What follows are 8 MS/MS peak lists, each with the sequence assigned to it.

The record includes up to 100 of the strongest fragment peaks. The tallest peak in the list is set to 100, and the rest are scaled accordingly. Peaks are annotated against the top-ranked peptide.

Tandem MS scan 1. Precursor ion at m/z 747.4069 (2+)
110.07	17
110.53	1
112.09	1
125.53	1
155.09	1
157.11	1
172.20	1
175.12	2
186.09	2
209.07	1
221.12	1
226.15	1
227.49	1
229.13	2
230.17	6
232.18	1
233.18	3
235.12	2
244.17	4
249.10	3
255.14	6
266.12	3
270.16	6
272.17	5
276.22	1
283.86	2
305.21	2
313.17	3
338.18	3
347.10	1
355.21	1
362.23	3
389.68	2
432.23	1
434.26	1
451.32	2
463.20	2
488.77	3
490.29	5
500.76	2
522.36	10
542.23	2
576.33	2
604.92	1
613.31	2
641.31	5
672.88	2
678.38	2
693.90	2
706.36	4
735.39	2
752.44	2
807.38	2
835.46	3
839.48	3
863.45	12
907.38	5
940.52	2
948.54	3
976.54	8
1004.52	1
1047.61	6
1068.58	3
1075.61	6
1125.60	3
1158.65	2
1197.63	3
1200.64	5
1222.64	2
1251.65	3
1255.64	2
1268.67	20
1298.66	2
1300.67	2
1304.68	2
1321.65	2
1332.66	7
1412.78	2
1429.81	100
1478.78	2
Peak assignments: 863.45 b6 | 976.54 b7 | 1047.61 a8 | 1075.61 b8 | 255.14 y2-NH3 | 272.17 y2 | 490.29 b2 | 362.23 b1 | 839.48 y8-CH4SO | 835.46 a6 | 1068.58 y10-CH4SO | 948.54 a7 | 940.52 y9-CH4SO | 1158.65 b9-CH4SO | 678.38 b4 | 305.21 whole tag | 175.12 y1 | 1222.64 b9 | 752.44 y7-CH4SO | 735.39 b5 | 355.21 y3-CH4SO | 1004.52 y9 | 157.11 y1-H2O | 112.09 R-NH3 immonium
Proposed sequence: (tmtpro)-GQTSGQIVM(ox)PR
Confidence: good, 90%
PTMs: a TMTpro tag on the N-terminus and oxidation on M9
Precursor error: -0.0 ppm
Protein's organism: Mus musculus
Observed mass: 1492.799 Da
Stretches of unproven order: T3-S4

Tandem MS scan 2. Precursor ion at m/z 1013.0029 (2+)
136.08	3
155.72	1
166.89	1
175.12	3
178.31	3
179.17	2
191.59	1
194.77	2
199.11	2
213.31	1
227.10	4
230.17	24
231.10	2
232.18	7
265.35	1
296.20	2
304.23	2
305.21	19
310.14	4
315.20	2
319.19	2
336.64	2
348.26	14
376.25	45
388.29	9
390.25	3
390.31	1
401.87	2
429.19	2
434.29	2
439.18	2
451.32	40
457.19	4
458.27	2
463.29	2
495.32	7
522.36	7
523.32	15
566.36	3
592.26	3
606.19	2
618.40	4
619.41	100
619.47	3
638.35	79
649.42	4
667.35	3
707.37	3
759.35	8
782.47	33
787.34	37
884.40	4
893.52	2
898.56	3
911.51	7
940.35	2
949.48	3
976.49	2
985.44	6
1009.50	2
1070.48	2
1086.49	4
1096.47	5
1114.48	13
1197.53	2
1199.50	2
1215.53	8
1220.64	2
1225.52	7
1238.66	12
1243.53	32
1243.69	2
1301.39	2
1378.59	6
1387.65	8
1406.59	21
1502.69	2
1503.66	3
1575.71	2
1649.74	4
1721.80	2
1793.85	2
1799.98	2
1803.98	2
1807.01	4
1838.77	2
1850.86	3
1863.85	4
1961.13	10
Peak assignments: 619.41 y3 | 638.35 b3 | 376.25 b1 | 451.32 y1 | 787.34 b4 | 782.47 y4 | 1243.53 b8 | 1406.59 b9 | 305.21 whole tag | 523.32 b2 | 348.26 a1 | 1114.48 b7 | 1238.66 y8 | 1387.65 y9 | 759.35 a4 | 1215.53 a8 | 1225.52 b8-H2O | 522.36 y2 | 911.51 y5 | 495.32 a2 | 1378.59 a9 | 1096.47 b7-H2O | 227.10 internal PE | 457.19 internal PETE | 1086.49 a7 | 884.40 b5 | 1649.74 y11 | 136.08 Y immonium | 199.11 internal PE-CO | 1220.64 y8-H2O | 1502.69 y10 | 434.29 y1-NH3 | 231.10 internal ET
Proposed sequence: [+304.2071]-AFDC[+45.9877]PETEYPAK[+304.2071]
Confidence: good, 90%
Protein's organism: Mus musculus
Observed mass: 2023.991 Da

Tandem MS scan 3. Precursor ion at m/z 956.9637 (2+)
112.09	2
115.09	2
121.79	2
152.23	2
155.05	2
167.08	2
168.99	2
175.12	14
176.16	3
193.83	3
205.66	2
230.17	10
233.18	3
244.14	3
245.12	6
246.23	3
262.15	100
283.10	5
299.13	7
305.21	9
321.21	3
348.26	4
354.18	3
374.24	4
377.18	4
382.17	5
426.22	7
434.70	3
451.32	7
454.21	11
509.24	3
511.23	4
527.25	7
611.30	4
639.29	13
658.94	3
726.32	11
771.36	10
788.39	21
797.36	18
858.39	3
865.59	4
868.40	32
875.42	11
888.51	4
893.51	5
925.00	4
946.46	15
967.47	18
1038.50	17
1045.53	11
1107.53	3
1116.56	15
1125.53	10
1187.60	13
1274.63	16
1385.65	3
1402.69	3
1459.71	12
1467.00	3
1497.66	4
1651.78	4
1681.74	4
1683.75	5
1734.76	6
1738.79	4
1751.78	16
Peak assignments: 262.15 y2 | 868.40 b6 | 788.39 y8 | 967.47 b7 | 797.36 b5 | 1038.50 b8 | 1274.63 y14 | 946.46 y10 | 1116.56 y12 | 175.12 y1 | 639.29 b3 | 1187.60 y13 | 1459.71 y16 | 454.21 b1 | 726.32 b4 | 875.42 y9 | 1045.53 y11 | 1125.53 b9 | 771.36 y8-NH3 | 305.21 whole tag | 527.25 internal PGGSID | 426.22 a1 | 299.13 internal SPGG | 245.12 y2-NH3 | 511.23 b2 | 1738.79 b16 | 611.30 a3 | 1651.78 b15 | 377.18 y3 | 858.39 y9-NH3 | 1385.65 y15-NH3 | 1107.53 b9-H2O | 1402.69 y15 | 244.14 y2-H2O | 112.09 R-NH3 immonium
Proposed sequence: [+304.2071]-C[+45.9877]GQSAAVASPGGSIDSR
Confidence: good, 90%
Protein's organism: Mus musculus
Observed mass: 1911.913 Da

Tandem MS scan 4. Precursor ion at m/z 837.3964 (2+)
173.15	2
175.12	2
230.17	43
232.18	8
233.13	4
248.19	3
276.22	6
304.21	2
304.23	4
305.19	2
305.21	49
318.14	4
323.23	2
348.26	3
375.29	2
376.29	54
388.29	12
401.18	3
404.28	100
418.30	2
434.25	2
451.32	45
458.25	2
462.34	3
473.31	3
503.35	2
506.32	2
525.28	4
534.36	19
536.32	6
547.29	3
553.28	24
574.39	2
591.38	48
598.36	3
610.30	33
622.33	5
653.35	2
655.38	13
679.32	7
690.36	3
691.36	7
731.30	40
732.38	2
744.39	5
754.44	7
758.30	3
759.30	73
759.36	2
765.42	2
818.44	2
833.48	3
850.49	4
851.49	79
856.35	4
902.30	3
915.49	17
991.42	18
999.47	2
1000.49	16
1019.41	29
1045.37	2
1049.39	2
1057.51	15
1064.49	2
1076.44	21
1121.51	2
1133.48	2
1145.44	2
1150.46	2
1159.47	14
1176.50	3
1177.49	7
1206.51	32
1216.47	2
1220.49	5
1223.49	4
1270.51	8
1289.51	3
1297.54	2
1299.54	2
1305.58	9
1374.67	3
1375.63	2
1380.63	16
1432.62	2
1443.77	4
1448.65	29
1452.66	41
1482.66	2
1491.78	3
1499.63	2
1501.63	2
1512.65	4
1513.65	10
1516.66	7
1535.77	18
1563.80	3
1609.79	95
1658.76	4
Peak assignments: 404.28 b1 | 851.49 y5-CH4SO | 759.30 b4 | 376.29 a1 | 305.21 whole tag | 591.38 y3-CH4SO | 451.32 y1 | 731.30 a4 | 610.30 b3 | 1206.51 y8-CH4SO | 1019.41 b6 | 553.28 b2 | 1076.44 b7 | 534.36 y2-CH4SO | 991.42 a6 | 915.49 y5 | 1000.49 y6-CH4SO | 1057.51 y7-CH4SO | 1159.47 b8-CH4SO | 655.38 y3 | 1270.51 y8 | 754.44 y4-CH4SO | 525.28 a2 | 318.14 internal PYG | 856.35 b5 | 598.36 y2 | 1121.51 y7 | 818.44 y4 | 458.25 y5^2 | 1064.49 y6
Proposed sequence: [+304.2071]-VC[+45.9877]GC[+45.9877]PYGM[+15.9949]K[+304.2071]
Confidence: good, 90%
Protein's organism: Mus musculus
Observed mass: 1672.778 Da

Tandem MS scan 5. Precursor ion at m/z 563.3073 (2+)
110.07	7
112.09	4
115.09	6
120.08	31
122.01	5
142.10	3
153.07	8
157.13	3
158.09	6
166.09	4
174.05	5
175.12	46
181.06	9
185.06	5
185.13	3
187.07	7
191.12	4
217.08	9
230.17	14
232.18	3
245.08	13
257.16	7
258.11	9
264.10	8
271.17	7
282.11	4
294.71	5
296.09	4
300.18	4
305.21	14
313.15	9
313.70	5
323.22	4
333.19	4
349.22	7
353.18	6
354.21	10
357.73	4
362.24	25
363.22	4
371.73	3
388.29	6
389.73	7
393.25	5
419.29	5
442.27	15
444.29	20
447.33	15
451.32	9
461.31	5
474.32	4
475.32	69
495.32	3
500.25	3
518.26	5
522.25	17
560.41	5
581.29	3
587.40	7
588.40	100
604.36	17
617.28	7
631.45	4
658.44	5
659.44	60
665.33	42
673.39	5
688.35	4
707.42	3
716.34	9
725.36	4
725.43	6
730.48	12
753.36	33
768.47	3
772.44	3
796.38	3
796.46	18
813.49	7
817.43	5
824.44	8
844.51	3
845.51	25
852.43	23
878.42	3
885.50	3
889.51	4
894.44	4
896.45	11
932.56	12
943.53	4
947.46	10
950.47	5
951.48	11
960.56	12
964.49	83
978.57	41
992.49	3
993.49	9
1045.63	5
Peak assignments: 475.32 b2 | 175.12 y1 | 753.36 b4 | 362.24 b1 | 852.43 b5 | 604.36 b3 | 522.25 y4 | 447.33 a2 | 305.21 whole tag | 824.44 a5 | 257.16 y2-NH3 | 158.09 y1-NH3 | 112.09 R-NH3 immonium | 725.36 a4
Proposed sequence: [+304.2071]-GLEC[+45.9877]VVR
Confidence: good, 90%
Protein's organism: Mus musculus
Observed mass: 1124.600 Da

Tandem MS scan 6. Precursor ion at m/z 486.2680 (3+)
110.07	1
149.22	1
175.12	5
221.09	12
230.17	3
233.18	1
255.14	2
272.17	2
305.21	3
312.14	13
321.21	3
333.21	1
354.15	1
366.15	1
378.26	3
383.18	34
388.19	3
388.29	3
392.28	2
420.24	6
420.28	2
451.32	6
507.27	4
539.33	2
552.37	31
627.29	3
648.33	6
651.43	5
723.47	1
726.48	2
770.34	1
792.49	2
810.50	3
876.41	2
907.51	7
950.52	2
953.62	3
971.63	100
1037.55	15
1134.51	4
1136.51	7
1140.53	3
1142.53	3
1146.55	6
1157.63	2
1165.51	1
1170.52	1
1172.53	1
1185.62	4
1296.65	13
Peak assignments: 1037.55 y6 | 420.24 b1 | 175.12 y1 | 1185.62 b5 | 507.27 b2 | 305.21 whole tag | 272.17 y2 | 255.14 y2-NH3 | 1157.63 a5 | 950.52 y5
Proposed sequence: [+304.2071]-DSPC[+45.9877]K[+304.2071]PR
Confidence: good, 90%
Protein's organism: Mus musculus
Observed mass: 1455.782 Da

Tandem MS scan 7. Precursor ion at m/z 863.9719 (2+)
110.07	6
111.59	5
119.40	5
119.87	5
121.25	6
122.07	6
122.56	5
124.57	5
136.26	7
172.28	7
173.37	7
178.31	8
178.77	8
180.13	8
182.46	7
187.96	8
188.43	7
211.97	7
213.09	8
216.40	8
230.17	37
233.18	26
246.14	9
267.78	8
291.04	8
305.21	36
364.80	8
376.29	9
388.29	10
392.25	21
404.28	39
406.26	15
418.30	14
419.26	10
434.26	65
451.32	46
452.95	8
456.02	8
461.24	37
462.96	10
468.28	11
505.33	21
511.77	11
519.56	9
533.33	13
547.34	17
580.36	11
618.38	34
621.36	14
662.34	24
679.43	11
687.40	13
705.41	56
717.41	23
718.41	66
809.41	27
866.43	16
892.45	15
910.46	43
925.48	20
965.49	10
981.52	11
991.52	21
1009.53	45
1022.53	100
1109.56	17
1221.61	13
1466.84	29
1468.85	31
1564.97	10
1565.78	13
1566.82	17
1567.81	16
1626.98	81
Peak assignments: 1022.53 y6 | 434.26 b1 | 705.41 b4 | 451.32 y1 | 305.21 whole tag | 618.38 b3 | 925.48 y5 | 1109.56 y7 | 547.34 b2 | 406.26 a1 | 687.40 b4-H2O | 580.36 y2 | 679.43 y3 | 511.77 y6^2
Proposed sequence: [+304.2071]-EIASPPC[+45.9877]VEK[+304.2071]
Confidence: good, 90%
Protein's organism: Mus musculus
Observed mass: 1725.929 Da

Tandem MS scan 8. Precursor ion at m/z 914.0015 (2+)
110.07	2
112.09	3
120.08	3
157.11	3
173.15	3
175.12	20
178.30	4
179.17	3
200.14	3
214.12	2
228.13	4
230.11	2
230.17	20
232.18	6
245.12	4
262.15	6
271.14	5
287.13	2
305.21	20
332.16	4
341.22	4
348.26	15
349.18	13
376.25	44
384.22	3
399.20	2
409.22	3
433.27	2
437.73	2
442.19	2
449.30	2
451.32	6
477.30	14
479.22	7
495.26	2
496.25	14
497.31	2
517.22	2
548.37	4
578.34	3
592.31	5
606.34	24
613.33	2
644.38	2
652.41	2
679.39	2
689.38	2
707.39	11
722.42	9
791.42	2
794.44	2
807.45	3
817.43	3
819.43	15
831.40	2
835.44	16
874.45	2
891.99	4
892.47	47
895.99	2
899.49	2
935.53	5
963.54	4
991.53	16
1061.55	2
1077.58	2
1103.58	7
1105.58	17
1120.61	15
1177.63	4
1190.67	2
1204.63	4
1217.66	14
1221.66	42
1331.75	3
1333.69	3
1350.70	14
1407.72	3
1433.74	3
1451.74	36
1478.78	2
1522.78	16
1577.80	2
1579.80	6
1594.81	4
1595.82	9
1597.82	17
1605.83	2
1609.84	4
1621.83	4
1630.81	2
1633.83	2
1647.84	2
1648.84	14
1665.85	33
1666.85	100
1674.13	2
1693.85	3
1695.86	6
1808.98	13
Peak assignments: 892.47 b6 | 376.25 b1 | 1221.66 y11 | 1451.74 y13 | 606.34 b3 | 175.12 y1 | 305.21 whole tag | 1105.58 b8 | 835.44 b5 | 991.53 b7 | 348.26 a1 | 1120.61 y10 | 819.43 y7-NH3 | 477.30 b2 | 1350.70 y12 | 496.25 y4 | 349.18 y3 | 707.39 b4 | 722.42 y6 | 479.22 y4-NH3 | 1103.58 y10-NH3 | 262.15 y2 | 935.53 y8 | 271.14 internal GVN | 592.31 y5-NH3 | 245.12 y2-NH3 | 228.13 internal NL | 332.16 y3-NH3 | 341.22 internal NLL | 963.54 a7 | 1204.63 y11-NH3 | 1331.75 b10 | 578.34 a3 | 120.08 F immonium | 384.22 internal GVNL | 1433.74 y13-H2O | 157.11 y1-H2O | 200.14 internal NL-CO | 817.43 b5-H2O | 112.09 R-NH3 immonium | 807.45 a5 | 874.45 b6-H2O | 214.12 internal VN | 689.38 b4-H2O | 1077.58 a8 | 449.30 a2 | 287.13 internal TQG | 679.39 a4 | 230.11 internal TQ | 399.20 internal QGVN
Proposed sequence: (tmtpro)-ATETQGVNLLFSSR
Confidence: firm, 99%
PTMs: a TMTpro tag on the N-terminus
Precursor error: +1.4 ppm
Observed mass: 1825.988 Da
Stretches of unproven order: none

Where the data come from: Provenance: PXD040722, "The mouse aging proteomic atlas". The biological source of the sample is Mus musculus. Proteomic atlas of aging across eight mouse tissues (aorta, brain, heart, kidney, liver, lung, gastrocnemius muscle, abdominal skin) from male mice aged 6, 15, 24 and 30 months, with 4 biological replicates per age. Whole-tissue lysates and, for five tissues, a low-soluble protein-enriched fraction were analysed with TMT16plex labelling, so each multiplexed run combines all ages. Proteolysis: trypsin. The instrument was Orbitrap Fusion Lumos.